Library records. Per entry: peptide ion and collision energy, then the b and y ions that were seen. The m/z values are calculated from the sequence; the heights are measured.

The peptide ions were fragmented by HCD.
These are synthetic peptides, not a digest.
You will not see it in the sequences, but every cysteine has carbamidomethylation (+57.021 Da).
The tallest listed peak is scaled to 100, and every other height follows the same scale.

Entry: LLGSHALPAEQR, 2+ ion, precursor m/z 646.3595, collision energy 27
175.119 7 y1
227.175 10 b2
303.178 35 y2
461.249 44 y8++
504.765 13 y9++
508.288 20 b5
533.275 69 y10++
579.325 40 b6
589.817 30 y11++
600.310 100 y5
692.409 57 b7
713.394 51 y6
784.431 60 y7
921.490 21 y8
989.541 16 b10
1008.522 5 y9
1065.544 20 y10

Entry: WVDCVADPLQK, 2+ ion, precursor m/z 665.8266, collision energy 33
147.113 5 y1
275.171 12 y2
286.155 14 b2
388.255 3 y3
401.182 7 b3
485.308 100 y4
561.213 8 b4
600.335 10 y5
660.281 2 b5
671.372 22 y6
731.318 1 b6
770.441 11 y7
846.345 2 b7
930.471 13 y8
1045.498 48 y9
1056.482 1 b9
1144.567 11 y10

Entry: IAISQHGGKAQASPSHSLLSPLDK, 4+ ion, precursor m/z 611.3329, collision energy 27
147.113 8 y1
185.128 33 b2
262.140 8 y2
298.213 5 b3
385.245 2 b4
436.758 1 y8++
446.754 1 b9++
449.577 1 b14+++
472.277 9 y4
505.287 6 y9++
513.303 1 b5
524.274 9 b16+++
546.301 3 b11++
553.285 18 b17+++
559.309 10 y5
560.309 3 y16+++
579.316 3 y17+++
581.820 1 b12++
590.980 5 b18+++
597.330 10 y11++
598.323 10 y18+++
625.336 1 b13++
628.674 2 b19+++
640.846 4 y12++
644.010 19 y19+++
650.362 3 b6
657.685 3 b20+++
672.393 15 y6
676.364 7 y13++
686.696 6 y20+++
690.036 2 b21+++
715.706 60 y21+++
717.378 8 b15++
740.394 3 y14++
753.401 100 y22+++
766.073 4 b23+++
775.912 4 y15++
777.080 59 y23+++
785.477 11 y7
785.908 4 b16++
829.424 3 b17++
872.509 15 y8
885.966 1 b18++
892.500 2 b9
896.981 4 y18++
942.508 1 b19++
965.511 3 y19++
986.024 2 b20++
1034.550 1 b21++
1193.652 2 y11